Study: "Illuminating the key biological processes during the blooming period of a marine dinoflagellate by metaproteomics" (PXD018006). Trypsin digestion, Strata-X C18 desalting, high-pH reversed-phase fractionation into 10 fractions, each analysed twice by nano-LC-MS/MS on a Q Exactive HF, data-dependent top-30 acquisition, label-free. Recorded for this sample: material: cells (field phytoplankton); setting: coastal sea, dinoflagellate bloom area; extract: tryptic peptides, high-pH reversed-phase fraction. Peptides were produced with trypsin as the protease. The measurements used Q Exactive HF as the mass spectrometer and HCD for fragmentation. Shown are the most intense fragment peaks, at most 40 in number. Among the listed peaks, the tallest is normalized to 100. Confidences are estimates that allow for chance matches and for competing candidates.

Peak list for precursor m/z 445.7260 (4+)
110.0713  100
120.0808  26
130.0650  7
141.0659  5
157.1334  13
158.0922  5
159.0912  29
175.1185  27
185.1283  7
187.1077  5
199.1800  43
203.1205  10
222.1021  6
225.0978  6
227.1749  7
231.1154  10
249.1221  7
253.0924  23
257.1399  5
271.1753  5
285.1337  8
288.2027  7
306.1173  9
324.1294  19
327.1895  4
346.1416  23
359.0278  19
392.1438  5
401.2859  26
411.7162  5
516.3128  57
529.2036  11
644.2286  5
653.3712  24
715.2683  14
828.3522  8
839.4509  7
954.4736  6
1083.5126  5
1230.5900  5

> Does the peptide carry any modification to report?
No, none to report.

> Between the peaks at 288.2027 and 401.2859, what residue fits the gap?
Observed 113.0832, residue mass 113.0841, matched to leucine or isoleucine (L/I).

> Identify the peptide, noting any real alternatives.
{"LLADHFEDWHDILR": "high, 99%"}

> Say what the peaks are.
y1 = 175.1185, y2 = 288.2027, y3 = 401.2859, y4 = 516.3128, y5 = 653.3712, y5++ = 327.1895, y6 = 839.4509, y7 = 954.4736, y8 = 1083.5126, y9 = 1230.5900, b2 = 227.1749, y1-NH3 = 158.0922, y2-NH3 = 271.1753, y6-NH3++ = 411.7162, a2 = 199.1800, internal-LA-CO = 157.1334, internal-LA = 185.1283, internal-DH-CO = 225.0978, internal-DH = 253.0924, internal-HF-CO = 257.1399, internal-HF = 285.1337, internal-ADH = 324.1294, internal-FED = 392.1438, internal-DHFE = 529.2036, H immonium = 110.0713, F immonium = 120.0808, W immonium = 159.0912

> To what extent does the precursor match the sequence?
The calculated m/z comes out at 445.7258, for an error of +0.5 ppm.